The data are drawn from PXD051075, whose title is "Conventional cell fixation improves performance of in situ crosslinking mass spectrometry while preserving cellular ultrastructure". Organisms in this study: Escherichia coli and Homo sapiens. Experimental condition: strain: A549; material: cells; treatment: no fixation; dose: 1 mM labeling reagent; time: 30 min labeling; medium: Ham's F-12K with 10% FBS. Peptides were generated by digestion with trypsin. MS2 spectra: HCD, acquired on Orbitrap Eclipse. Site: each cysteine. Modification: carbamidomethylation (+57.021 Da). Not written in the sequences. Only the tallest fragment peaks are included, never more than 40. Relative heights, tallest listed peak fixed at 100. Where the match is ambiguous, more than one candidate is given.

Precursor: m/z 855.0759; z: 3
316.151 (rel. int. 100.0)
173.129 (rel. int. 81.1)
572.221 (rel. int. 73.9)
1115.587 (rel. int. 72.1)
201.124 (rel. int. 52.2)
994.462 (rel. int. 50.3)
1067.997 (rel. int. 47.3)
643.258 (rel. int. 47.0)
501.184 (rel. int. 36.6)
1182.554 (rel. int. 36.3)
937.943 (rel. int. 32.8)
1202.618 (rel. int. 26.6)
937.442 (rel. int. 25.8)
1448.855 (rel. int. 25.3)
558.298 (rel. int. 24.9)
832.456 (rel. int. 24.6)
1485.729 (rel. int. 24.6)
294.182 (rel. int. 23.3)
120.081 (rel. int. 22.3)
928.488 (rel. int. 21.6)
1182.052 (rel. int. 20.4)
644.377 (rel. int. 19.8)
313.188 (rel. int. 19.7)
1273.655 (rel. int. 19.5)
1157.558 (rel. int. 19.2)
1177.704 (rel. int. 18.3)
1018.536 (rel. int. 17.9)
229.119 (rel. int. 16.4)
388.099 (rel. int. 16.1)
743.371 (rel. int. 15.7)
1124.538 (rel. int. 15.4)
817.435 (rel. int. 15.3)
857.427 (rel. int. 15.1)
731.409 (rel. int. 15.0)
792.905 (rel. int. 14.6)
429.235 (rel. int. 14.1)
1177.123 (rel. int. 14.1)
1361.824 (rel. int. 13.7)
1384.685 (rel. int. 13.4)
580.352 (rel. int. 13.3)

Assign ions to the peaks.
y2 at 294.182 | y7 at 928.488 | y9 at 1157.558 | y11 at 1384.685 | y12 at 1485.729 | y12^2 at 743.371 | y13^2 at 792.905 | y14^2 at 857.427 | y15^2 at 937.442 | y16^2 at 994.462 | y17^2 at 1067.997 | y18^2 at 1124.538 | y19^2 at 1182.052 | b2 at 201.124 | b3 at 316.151 | b4 at 429.235 | b5-18 at 558.298 | a2 at 173.129 | int(LD) at 229.119 | imm. F at 120.081 | y15^2 iso1 at 937.943 | y19^2 iso1 at 1182.554

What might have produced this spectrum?
SLDLFNCEVTNLNDYRESVFK
Match probability: 99%

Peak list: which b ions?
b2, b3 and b4.

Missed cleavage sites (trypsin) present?
1, namely after R16.

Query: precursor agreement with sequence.
With a calculated m/z of 855.0760, the error comes to -0.1 ppm.

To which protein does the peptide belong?
Acidic leucine-rich nuclear phosphoprotein 32 family member B (ANP32B, Q92688, Homo sapiens), residues 117 to 137.